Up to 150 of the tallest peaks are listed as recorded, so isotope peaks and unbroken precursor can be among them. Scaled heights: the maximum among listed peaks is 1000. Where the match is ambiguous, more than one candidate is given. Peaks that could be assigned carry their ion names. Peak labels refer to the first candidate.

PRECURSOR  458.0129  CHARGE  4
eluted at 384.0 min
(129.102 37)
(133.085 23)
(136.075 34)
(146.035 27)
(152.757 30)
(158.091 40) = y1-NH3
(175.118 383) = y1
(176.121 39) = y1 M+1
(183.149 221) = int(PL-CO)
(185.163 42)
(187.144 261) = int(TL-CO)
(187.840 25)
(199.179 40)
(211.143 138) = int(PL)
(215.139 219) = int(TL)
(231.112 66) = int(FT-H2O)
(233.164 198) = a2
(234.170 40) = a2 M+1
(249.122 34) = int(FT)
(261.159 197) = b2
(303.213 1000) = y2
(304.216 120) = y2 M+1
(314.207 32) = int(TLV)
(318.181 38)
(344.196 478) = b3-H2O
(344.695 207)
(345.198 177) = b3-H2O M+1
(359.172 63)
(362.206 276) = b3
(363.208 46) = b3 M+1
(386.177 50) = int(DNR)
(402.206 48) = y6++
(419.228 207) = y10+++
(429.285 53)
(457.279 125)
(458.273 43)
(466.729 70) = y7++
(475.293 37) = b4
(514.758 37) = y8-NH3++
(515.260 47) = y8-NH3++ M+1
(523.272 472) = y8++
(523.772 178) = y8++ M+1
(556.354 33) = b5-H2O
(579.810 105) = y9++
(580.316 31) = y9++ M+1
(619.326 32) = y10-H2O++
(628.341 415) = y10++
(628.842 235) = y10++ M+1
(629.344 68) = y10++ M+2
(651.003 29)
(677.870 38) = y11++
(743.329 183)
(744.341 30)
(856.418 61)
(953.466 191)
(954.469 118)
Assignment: IFTLVPLLEDNRDKR
Chance of being right: 99%
Modifications: none
Precursor error: +1.0 ppm
Bond coverage: 10 of 14
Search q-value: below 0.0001
Protein match: Arrestin C-terminal-like domain-containing protein (TRIADDRAFT_64255, B3S7M0)

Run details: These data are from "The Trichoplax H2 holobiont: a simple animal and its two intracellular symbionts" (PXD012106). The biological material was derived from Trichoplax sp. H2. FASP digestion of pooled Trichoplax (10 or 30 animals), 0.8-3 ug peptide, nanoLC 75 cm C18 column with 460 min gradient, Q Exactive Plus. Experimental condition: material: whole animals. The protease here was trypsin. The peptide ions were fragmented by HCD.